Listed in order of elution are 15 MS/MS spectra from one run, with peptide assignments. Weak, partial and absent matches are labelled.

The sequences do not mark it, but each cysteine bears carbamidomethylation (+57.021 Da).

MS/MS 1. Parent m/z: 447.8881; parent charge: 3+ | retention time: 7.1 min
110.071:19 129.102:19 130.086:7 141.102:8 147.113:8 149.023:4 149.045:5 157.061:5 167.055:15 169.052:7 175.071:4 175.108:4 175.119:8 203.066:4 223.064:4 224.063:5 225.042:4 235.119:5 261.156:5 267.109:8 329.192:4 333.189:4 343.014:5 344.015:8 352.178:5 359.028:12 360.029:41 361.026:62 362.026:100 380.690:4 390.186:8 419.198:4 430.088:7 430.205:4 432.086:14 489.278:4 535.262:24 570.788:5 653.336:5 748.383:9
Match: SDEK(+114.04)AAHQVSR
Assignment confidence: 0.90
Close rivals: none in contention
Explained intensity: 8%
Identified fragments:
- imm H, 110.071
- y1, 175.119
- y4, 489.278
- b2, 203.066
- a2, 175.071

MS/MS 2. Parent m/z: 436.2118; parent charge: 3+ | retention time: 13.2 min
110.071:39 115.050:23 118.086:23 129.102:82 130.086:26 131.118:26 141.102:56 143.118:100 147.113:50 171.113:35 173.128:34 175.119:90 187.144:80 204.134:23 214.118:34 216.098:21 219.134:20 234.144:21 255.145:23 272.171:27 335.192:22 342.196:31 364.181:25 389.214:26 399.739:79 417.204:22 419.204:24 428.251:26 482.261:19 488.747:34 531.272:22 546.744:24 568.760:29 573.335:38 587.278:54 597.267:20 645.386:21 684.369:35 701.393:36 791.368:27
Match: LCK(+114.04)GDHFTSK
Assignment confidence: 0.99
Close rivals: none in contention
Explained intensity: 21%
Identified fragments:
- y1-H2O, 129.102
- y1, 147.113
- imm H, 110.071
- y7, 791.368
- y1-NH3, 130.086
- y3, 335.192
- y2, 234.144
- y9++, 597.267
- y4, 482.261

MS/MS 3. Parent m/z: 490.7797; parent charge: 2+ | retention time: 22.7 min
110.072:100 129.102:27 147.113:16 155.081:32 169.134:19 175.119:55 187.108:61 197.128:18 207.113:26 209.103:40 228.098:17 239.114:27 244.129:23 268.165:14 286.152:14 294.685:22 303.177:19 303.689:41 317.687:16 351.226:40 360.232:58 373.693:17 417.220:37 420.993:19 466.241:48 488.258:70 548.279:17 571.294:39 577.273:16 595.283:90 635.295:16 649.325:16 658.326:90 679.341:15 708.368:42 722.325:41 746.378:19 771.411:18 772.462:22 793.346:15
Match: AHVQLGEVK
Assignment confidence: 0.90
Close rivals: none in contention
Explained intensity: 15%
Identified fragments:
- imm H, 110.072
- b2, 209.103
- y1-H2O, 129.102
- y7, 772.462
- y1, 147.113
Likely also present: HTKPGLLSM(+15.99)ANAGR [z=3] - y1 175.119, b2 239.114, y3 303.177, y4 417.220, y5 488.258, y6 635.295, y7 722.325

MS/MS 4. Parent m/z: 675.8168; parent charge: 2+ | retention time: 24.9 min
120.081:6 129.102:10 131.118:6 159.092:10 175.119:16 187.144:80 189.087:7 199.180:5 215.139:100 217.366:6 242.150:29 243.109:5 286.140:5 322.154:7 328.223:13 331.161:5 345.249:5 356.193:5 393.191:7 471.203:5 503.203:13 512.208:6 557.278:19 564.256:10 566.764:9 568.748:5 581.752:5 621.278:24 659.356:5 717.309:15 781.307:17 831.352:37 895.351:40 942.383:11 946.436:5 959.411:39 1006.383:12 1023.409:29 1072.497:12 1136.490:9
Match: TLIQNCGGNAM(+15.99)R
Assignment confidence: 0.99
Close rivals: none in contention
Explained intensity: 82%
Identified fragments:
- b2, 215.139
- a2, 187.144
- y8, 895.351
- y9-CH4SO, 959.411
- y8-CH4SO, 831.352
- int IQ, 242.150
- y9, 1023.409
- y6, 621.278
- y6-CH4SO, 557.278
- y7, 781.307
- y1, 175.119
- y7-CH4SO, 717.309
- b3, 328.223
- y10-CH4SO, 1072.497
- y9-NH3, 1006.383
- y5, 564.256
- y10, 1136.490
- y2, 322.154
- y3, 393.191
- y9++, 512.208
- int QN, 243.109
- int IQN, 356.193
- y10++, 568.748

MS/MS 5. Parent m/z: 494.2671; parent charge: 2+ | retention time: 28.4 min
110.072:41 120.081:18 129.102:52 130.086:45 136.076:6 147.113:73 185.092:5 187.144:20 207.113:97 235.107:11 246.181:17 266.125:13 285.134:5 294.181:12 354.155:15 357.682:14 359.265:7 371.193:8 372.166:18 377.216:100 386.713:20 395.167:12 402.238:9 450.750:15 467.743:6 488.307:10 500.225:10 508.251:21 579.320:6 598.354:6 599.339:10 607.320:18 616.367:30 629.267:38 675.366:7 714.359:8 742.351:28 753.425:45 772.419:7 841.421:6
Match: SFHQELVK
Assignment confidence: 0.99
Close rivals: none in contention
Explained intensity: 85%
Identified fragments:
- y6++, 377.216
- a2, 207.113
- y1, 147.113
- y1-H2O, 129.102
- y6, 753.425
- y1-NH3, 130.086
- imm H, 110.072
- b5, 629.267
- y5, 616.367
- b6, 742.351
- int HQEL, 508.251
- b3, 372.166
- imm F, 120.081
- y2, 246.181
- b3-H2O, 354.155
- y7++, 450.750
- int HQ, 266.125
- int HQE, 395.167
- b2, 235.107
- y5-NH3, 599.339
- y4, 488.307
- b4, 500.225
- int QEL, 371.193
- a6, 714.359
- y3, 359.265
- b7, 841.421
- y5-H2O, 598.354
- int FH, 285.134

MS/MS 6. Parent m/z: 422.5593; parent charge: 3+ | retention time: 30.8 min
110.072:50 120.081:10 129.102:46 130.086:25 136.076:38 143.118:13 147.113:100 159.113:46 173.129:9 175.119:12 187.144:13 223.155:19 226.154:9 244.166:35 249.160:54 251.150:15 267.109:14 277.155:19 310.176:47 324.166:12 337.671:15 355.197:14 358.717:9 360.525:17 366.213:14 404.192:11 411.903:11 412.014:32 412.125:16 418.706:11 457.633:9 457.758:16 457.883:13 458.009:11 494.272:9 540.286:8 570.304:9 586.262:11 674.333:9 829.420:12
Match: SVHIGVYHEPK
Assignment confidence: 0.99
Close rivals: none in contention
Explained intensity: 56%
Identified fragments:
- y1, 147.113
- imm H, 110.072
- a2, 159.113
- y1-H2O, 129.102
- imm Y, 136.076
- y2, 244.166
- y1-NH3, 130.086
- int HI-CO, 223.155
- y9+++, 360.525
- int HI, 251.150
- int HE, 267.109
- y3-H2O, 355.197
- y7, 829.420
- b3, 324.166
- y2-H2O, 226.154
- b5, 494.272
- y9++, 540.286

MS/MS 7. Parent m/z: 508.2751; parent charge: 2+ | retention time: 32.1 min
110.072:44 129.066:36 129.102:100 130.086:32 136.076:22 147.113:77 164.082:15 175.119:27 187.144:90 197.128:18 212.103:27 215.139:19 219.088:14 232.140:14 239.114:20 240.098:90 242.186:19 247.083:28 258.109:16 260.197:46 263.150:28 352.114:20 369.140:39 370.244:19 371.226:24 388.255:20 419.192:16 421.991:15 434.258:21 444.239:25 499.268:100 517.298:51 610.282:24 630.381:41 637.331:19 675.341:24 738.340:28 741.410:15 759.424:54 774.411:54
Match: QQELEQLK
Assignment confidence: 0.99
Close rivals: none in contention
Explained intensity: 59%
Identified fragments:
- p-H2O++, 499.268
- y1-H2O, 129.102
- b2-NH3, 240.098
- y1, 147.113
- y6, 759.424
- y4, 517.298
- y2, 260.197
- y5, 630.381
- b3-NH3, 369.140
- y1-NH3, 130.086
- b6-H2O, 738.340
- b5-H2O, 610.282
- y3-NH3, 371.226
- y3, 388.255
- b2-H2O, 239.114
- y3-H2O, 370.244
- y2-H2O, 242.186
- int QE, 258.109
- y6-H2O, 741.410

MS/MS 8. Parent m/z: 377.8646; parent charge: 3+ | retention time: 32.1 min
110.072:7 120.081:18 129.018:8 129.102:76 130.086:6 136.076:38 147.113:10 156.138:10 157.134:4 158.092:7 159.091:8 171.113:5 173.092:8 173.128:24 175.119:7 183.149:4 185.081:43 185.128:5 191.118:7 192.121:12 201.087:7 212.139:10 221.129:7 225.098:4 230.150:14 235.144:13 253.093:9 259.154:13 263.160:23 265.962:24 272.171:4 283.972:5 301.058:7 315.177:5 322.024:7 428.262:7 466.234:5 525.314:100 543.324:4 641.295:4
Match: SLDHQGVTFK
Assignment confidence: 0.60
Close rivals: none in contention
Identified fragments:
- y1-H2O, 129.102
- a2, 173.128
- imm F, 120.081
- y1, 147.113
- imm H, 110.072
- y1-NH3, 130.086
- y8++, 466.234

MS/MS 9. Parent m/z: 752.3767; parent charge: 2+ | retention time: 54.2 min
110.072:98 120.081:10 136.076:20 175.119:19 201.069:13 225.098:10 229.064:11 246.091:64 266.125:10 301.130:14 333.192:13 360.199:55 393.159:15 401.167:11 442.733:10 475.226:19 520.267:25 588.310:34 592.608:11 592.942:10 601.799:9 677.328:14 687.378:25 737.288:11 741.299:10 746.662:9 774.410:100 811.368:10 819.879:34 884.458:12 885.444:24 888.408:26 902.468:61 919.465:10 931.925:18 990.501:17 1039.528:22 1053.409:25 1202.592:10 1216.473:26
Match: VGEDIAK(+114.04)ATGDWK
Assignment confidence: 0.90
Close rivals: none in contention
Explained intensity: 7%
Identified fragments:
- y8, 990.501
- y6, 677.328
- y2, 333.192
- b4, 401.167
- y7, 919.465
Likely also present: MNFSHGSYEYHQSVIDNAR [z=3] - y1 175.119, b2 246.091, y3 360.199, b3 393.159, y4 475.226, y5 588.310, y6 687.378, y7 774.410, y8 902.468, y9 1039.528, b9 1053.409, y10 1202.592, b10 1216.473

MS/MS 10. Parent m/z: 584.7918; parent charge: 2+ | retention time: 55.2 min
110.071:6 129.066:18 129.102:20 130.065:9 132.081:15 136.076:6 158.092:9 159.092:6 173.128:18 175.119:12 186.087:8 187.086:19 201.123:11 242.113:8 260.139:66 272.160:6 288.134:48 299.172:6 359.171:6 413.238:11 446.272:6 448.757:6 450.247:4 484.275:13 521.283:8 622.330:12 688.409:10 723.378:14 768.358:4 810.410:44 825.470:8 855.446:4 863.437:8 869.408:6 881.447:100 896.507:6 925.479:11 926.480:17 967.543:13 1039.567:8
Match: TWASTTAFQR
Assignment confidence: 0.99
Close rivals: none in contention
Explained intensity: 55%
Identified fragments:
- y8, 881.447
- a2, 260.139
- b2, 288.134
- y7, 810.410
- y6, 723.378
- y1, 175.119
- y5, 622.330
- y1-NH3, 158.092
- y8-H2O, 863.437
- y4, 521.283
- b3, 359.171
- imm W, 159.092
- y3, 450.247

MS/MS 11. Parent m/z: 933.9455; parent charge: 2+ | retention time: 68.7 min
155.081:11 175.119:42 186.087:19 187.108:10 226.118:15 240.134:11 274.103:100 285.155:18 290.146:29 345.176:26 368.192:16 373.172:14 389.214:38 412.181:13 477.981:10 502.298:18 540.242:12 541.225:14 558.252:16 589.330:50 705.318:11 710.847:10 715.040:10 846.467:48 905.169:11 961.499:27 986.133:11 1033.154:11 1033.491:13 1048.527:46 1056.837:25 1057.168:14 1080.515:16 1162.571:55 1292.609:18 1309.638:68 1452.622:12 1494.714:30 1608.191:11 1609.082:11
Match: TGDVGQFNSDGTVSIVDR
Assignment confidence: 0.99
Close rivals: none in contention
Explained intensity: 77%
Identified fragments:
- b3, 274.103
- y12, 1309.638
- y11, 1162.571
- y5, 589.330
- y8, 846.467
- y10, 1048.527
- y1, 175.119
- y3, 389.214
- y14, 1494.714
- y2, 290.146
- y9, 961.499
- a4, 345.176
- int GQ, 186.087
- int VGQ, 285.155
- y12-NH3, 1292.609
- y4, 502.298
- b6, 558.252
- b4, 373.172
- b6-NH3, 541.225
- b5-H2O, 412.181
- b6-H2O, 540.242
- b7, 705.318
- int VS, 187.108

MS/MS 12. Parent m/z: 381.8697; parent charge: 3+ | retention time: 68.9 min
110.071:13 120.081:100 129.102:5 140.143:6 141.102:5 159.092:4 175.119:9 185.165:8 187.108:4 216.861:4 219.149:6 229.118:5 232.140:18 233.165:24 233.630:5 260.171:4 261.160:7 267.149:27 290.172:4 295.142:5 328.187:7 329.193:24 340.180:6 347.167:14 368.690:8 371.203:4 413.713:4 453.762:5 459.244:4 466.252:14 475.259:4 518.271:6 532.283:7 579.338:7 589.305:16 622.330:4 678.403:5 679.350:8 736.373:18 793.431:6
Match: IFFFK(+114.04)DGR
Assignment confidence: 0.99
Close rivals: none in contention
Explained intensity: 57%
Identified fragments:
- imm F, 120.081
- int FF-CO, 267.149
- a2, 233.165
- y2, 232.140
- y5, 736.373
- y4, 589.305
- y3, 347.167
- y1, 175.119
- y5++, 368.690
- b2, 261.160
- int FF, 295.142

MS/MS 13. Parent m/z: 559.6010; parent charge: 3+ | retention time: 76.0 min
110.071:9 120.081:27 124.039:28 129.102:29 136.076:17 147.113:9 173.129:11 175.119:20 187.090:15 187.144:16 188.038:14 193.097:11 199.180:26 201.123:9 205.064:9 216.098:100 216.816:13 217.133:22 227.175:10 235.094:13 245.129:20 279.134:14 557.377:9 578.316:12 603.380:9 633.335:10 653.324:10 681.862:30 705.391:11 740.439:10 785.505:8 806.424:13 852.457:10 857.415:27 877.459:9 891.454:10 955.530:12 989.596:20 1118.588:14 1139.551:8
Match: GM(+15.99)GYIDFADLESSKK
Assignment confidence: 0.90
Close rivals: none in contention
Explained intensity: 20%
Identified fragments:
- y1-H2O, 129.102
- imm F, 120.081
- imm Y, 136.076
- y7, 806.424
- y5, 578.316
- b2, 205.064
- y8, 877.459
- y1, 147.113
- y10, 1139.551
Likely also present: TNVPFYNTHTLLTR [z=3] - y1 175.119, b2 216.098, y5 603.380, y6 740.439, y8 955.530, y9 1118.588

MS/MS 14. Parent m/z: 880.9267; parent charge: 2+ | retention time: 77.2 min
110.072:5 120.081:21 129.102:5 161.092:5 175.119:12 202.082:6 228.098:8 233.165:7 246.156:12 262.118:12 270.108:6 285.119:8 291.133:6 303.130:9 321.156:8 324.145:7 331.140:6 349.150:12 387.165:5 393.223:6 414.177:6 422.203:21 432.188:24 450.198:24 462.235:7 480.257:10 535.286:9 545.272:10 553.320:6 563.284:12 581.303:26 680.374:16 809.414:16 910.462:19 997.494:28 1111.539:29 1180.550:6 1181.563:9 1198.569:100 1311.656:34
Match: TSGGFISNSTEVTSFAR
Assignment confidence: 0.99
Close rivals: none in contention
Explained intensity: 88%
Identified fragments:
- y11, 1198.569
- y12, 1311.656
- y10, 1111.539
- y9, 997.494
- y5, 581.303
- b5, 450.198
- b5-H2O, 432.188
- imm F, 120.081
- a5, 422.203
- y8, 910.462
- y7, 809.414
- y6, 680.374
- y1, 175.119
- int SGGF, 349.150
- y2, 246.156
- int GGF, 262.118
- b6, 563.284
- b6-H2O, 545.272
- y4, 480.257
- b12 13C, 1181.563
- a6, 535.286
- b4, 303.130
- b3-H2O, 228.098
- b4-H2O, 285.119
- int FISN, 462.235
- b12, 1180.550
- int SN, 202.082
- y3, 393.223
- a2, 161.092

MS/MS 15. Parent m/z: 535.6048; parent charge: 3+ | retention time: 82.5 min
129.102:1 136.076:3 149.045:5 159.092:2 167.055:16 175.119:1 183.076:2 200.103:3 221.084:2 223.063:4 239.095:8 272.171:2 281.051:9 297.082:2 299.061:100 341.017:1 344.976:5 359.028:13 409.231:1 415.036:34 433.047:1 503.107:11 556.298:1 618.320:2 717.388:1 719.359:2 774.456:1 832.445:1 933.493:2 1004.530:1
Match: AQAGSWATLYFHPR
Assignment confidence: 0.90
Close rivals: none in contention
Explained intensity: 9%
Identified fragments:
- imm Y, 136.076
- b2, 200.103
- y5, 719.359
- y7, 933.493
- b2-NH3, 183.076
- imm W, 159.092
- y2, 272.171
- y8, 1004.530
- y4, 556.298
- y1, 175.119
- y3, 409.231
- y6, 832.445

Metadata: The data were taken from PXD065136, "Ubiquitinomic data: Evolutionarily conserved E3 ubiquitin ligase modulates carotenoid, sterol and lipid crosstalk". Material from Phaffia rhodozyma was analysed. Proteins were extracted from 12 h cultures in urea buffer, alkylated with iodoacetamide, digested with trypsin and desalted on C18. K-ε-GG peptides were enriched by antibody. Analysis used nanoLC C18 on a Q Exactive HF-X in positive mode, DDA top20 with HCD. Sample details: strain: CBS 6938; genotype: wild type; material: cells; time: 12 h culture; extract: K-ε-GG ubiquitin remnant peptide enrichment. Peptides were produced with trypsin as the protease. Instrument: Q Exactive HF-X; fragmentation: HCD.